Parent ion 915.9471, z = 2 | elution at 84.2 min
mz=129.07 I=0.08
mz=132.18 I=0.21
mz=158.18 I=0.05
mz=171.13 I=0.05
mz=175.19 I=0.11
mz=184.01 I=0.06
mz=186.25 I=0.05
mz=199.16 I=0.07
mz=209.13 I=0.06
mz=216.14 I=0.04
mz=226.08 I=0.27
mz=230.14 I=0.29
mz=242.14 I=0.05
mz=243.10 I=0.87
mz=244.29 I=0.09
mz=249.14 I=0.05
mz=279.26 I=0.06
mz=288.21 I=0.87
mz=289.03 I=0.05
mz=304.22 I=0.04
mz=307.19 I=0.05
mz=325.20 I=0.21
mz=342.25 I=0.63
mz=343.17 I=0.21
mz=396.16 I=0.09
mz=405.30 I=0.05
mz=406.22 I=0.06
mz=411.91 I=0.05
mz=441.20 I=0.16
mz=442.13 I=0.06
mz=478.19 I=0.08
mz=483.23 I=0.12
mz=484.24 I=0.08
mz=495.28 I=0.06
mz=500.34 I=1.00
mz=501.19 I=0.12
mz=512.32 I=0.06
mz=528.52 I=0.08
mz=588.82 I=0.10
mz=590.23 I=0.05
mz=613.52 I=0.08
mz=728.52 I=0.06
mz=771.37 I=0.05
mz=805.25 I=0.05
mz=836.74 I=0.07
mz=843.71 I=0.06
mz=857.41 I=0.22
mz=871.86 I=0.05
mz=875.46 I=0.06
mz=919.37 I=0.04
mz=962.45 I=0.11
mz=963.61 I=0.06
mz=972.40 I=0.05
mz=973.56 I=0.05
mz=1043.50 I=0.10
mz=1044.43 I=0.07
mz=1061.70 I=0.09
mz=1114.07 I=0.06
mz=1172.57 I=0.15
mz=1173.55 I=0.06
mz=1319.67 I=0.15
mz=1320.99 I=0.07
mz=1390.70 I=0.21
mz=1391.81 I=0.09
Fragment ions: {"y4": 500.34, "y2": 288.21, "b2": 243.10, "b3": 342.25, "b2-17": 226.08, "y7": 857.41, "b3-17": 325.20, "y12": 1390.70, "b4": 441.20, "y10": 1172.57, "y11": 1319.67, "y4 M+1": 501.19, "y4-17": 483.23, "y1": 175.19, "y9": 1043.50, "y12 M+1": 1391.81, "y9 M+1": 1044.43, "y10 M+1": 1173.55, "y6": 728.52, "b5": 512.32, "b5-17": 495.28, "b4 M+1": 442.13, "y8": 972.40, "y1-17": 158.18, "b7-17": 771.37}
Match: NQVVAFEADELDPDLR (99%)
Modified residues: none | Precursor mass error: +0.0 ppm | Share of listed intensity explained: 66% | Cleavages seen: 12 of 15 | Organism: Mycolicibacterium smegmatis | Order taken from the database: N1-Q2, L11-D12, P13-D14

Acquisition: The sample was prepared from Mycolicibacterium smegmatis. Experimental condition: material: whole cells; medium: Middlebrook 7H9; time: mid-exponential phase (OD600 0.8); genotype: nagA deletion mutant. Enzyme: trypsin. The mass spectrometer used for acquisition was Orbitrap Fusion. The fragment scans are low resolution (about ±0.5 m/z).